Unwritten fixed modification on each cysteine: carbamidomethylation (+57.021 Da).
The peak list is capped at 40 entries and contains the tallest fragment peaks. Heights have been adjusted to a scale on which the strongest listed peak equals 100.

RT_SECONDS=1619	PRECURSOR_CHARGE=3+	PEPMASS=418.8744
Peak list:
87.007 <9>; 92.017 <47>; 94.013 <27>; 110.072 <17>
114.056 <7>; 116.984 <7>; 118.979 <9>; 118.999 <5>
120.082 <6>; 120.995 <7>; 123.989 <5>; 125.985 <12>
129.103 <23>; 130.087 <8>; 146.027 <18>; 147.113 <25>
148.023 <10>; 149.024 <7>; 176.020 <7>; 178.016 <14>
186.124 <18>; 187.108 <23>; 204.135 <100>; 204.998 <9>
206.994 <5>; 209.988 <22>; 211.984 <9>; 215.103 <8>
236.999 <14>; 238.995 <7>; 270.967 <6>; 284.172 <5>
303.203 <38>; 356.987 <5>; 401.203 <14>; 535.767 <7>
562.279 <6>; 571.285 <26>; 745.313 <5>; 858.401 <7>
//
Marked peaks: 147.11 [y1 +K]; 284.17 [y2 +H]; 535.77 [y9^2]; 571.29 [y10^2 +A]; 114.06 [b1 +[Acetyl]-A]; 129.10 [y1-H2O]; 130.09 [y1-NH3]; 562.28 [y10-H2O^2]; 110.07 [H immonium]
Candidates: {"[Acetyl]-AASRDADEIHK": 0.90}
Elemental formula: C51H83N17O20; Precursor mass error: +1.1 ppm; Matched intensity: 21%; Backbone bonds with an ion: 4 of 10; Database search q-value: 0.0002; Protein match: Arsenite methyltransferase (As3mt, Q91WU5); Neutral mass: 1253.601 Da

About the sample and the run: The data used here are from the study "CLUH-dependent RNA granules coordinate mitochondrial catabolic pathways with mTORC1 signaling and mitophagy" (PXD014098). Material from Mus musculus was analysed. The sample: material: primary hepatocytes; genotype: liver-specific Cluh knockout. Digestion protease: trypsin. Fragmentation by HCD; spectra measured on Q Exactive.